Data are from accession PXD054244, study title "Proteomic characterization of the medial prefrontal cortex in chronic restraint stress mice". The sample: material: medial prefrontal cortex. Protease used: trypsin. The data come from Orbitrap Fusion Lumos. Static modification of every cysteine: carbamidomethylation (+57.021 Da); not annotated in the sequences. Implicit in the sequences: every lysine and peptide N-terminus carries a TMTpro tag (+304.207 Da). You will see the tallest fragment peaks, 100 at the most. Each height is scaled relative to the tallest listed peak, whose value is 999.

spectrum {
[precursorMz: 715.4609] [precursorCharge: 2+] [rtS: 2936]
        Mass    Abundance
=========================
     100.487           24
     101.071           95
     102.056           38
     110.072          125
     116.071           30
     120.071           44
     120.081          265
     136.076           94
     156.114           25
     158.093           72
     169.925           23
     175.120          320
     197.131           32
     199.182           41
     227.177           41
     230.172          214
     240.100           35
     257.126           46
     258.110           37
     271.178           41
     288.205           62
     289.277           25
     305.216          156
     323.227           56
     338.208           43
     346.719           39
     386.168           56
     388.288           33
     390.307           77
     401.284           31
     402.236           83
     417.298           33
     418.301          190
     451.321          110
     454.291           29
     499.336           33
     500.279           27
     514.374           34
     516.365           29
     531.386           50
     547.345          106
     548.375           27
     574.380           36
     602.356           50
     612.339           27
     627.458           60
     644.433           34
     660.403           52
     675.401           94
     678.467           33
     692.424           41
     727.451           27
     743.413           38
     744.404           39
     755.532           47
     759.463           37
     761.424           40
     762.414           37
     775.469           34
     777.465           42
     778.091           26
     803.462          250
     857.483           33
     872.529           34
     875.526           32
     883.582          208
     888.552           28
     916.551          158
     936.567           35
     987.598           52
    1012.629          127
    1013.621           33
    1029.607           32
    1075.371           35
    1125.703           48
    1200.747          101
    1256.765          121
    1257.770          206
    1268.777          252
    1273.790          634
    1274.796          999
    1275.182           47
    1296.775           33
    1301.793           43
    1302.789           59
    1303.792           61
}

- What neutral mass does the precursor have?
  1428.907 Da. Working: subtract the proton mass 1.00728 from the m/z, then multiply by 2.

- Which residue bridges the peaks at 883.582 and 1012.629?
  Difference 129.047, in line with glutamate (E) (residue mass 129.043).

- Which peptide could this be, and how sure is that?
  LEQQLLILR
Probability: 99%

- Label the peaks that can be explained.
    101.071 immonium Q
  102.056 immonium E
  158.093 y1-NH3
  175.120 y1
  271.178 y2-NH3
  288.205 y2
  305.216 whole tag
  386.168 int. EQQ
  390.307 a1
  418.301 b1
  514.374 y4
  547.345 b2
  627.458 y5
  675.401 b3
  775.469 a4
  803.462 b4
  883.582 y7
  888.552 a5
  916.551 b5
  1012.629 y8

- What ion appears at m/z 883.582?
  You are looking at y7 at m/z 883.582, which corresponds to the last 7 residues (QQLLILR), charge 1+.